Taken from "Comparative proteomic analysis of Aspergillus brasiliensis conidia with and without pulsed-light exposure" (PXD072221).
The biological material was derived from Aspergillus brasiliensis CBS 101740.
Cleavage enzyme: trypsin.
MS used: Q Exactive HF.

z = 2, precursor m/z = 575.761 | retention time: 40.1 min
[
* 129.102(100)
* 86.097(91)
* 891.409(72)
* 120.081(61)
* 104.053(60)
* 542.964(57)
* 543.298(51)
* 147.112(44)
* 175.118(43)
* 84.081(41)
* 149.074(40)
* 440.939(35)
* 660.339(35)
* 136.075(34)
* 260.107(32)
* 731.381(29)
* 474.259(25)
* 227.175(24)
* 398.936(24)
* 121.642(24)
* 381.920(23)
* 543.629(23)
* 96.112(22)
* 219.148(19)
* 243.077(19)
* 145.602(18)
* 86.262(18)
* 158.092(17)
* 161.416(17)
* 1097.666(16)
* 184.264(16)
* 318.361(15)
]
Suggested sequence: MQC(cam)AWLGER 99%
Mods: carbamidomethylation on C3; Explained intensity: 37%; Backbone bonds with an ion: 5 of 8; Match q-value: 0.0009; Source protein: Amine oxidase domain-containing protein (ASPBRDRAFT_38309, A0A1L9UWC2); Position in protein: 196-204; Measured neutral mass: 1149.507 Da; Residues whose order the peaks leave open: M1-Q2, L6-E8
Explained peaks: y1 at 175.118 | y4 at 474.259 | y5 at 660.339 | y6 at 731.381 | y7 at 891.409 | b2 at 260.107 | y1-NH3 at 158.092 | b2-NH3 at 243.077 | imm(L/I) at 86.097 | imm(M) at 104.053